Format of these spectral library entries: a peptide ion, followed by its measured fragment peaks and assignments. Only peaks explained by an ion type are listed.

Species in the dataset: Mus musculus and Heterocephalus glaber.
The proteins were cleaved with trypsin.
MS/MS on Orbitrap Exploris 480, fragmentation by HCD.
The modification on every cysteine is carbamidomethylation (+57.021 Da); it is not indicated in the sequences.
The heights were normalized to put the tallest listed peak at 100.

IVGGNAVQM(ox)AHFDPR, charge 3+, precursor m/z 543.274
120.081 7 imm F
175.119 8 y1
185.165 28 a2
213.160 6 b2
229.094 5 internal GGN
255.145 3 y2-NH3
272.172 100 y2
300.131 7 internal GGNA
534.266 2 y4
671.329 4 y5
708.333 2 y13(2+)
742.365 3 y6
825.403 3 y7-CH4SO
889.403 2 y7
953.454 4 y8-CH4SO
1017.461 3 y8
ID confidence: 0.99